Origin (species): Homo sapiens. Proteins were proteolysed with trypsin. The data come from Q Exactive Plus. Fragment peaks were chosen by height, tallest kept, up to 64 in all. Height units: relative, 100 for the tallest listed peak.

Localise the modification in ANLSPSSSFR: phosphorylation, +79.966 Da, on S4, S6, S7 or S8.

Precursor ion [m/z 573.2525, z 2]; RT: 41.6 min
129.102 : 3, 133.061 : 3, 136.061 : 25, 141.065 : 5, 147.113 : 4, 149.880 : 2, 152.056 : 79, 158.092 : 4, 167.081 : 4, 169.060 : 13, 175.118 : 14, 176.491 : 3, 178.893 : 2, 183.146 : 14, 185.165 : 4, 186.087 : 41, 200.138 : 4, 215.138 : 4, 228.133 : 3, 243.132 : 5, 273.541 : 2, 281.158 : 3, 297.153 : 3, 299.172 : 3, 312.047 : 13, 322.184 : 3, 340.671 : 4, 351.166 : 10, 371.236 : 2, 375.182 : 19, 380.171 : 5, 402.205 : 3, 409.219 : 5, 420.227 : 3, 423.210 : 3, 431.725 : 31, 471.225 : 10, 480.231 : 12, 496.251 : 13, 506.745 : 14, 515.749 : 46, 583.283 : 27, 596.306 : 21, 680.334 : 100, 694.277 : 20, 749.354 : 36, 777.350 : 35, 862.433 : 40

The evidence from y6++ at 340.671, y5+ at 583.283 and y6+ at 680.334 fits S4 and not S6. Looking at y4+ at 496.251, y5+ at 583.283 and y6+ at 680.334, the match is with S4, not with S7. y4+ at 496.251, y5+ at 583.283 and y6+ at 680.334: consistent with S4, not with S8. Modified at S4: ANLS(ph)PSSSFR.

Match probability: 0.99
Peaks accounted for: 175.118 -> y1+ | 322.184 -> y2+ | 409.219 -> y3+ | 496.251 -> y4+ | 583.283 -> y5+ | 680.334 -> y6+ | 340.671 -> y6++ | 186.087 -> b2+ | 299.172 -> b3+ | 749.354 -> y7-H3PO4+ | 375.182 -> y7-H3PO4++ | 862.433 -> y8-H3PO4+ | 431.725 -> y8-H3PO4++ | 169.060 -> b2-NH3+ | 281.158 -> b3-H2O+ | 158.092 -> a2+ | 200.138 -> NL-CO internal | 228.133 -> NL internal